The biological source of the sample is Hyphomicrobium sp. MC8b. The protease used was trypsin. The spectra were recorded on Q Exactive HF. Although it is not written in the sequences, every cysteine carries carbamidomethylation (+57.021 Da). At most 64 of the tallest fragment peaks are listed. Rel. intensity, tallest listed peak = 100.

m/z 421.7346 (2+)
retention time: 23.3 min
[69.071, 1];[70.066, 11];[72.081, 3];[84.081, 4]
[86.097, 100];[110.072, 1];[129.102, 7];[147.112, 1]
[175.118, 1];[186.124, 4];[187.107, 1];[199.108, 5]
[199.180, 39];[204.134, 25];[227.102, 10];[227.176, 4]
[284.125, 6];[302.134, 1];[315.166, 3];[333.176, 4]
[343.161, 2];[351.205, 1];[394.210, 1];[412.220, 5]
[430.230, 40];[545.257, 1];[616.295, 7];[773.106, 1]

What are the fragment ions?
y1 (147.112) | y2 (204.134) | y3 (333.176) | y4 (430.230) | y5 (545.257) | y6 (616.295) | b2 (227.176) | y1-H2O (129.102) | y2-H2O (186.124) | y2-NH3 (187.107) | y3-H2O (315.166) | y4-H2O (412.220) | a2 (199.180) | int(PE-CO) (199.108) | int(PE) (227.102) | int(ADP) (284.125) | imm P (70.066) | imm K-NH3 (84.081) | imm L/I (86.097)

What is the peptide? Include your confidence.
LIADPEGK
Estimated confidence: 99%

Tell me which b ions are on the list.
b2.

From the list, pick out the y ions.
y1, y2, y3, y4, y5 and y6.

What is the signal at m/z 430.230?
The signal at m/z 430.230 corresponds to y4, namely the last 4 residues (PEGK), charge 1+.

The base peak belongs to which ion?
m/z: 86.097 | Ion: imm L/I | Description: the immonium ion of leucine or isoleucine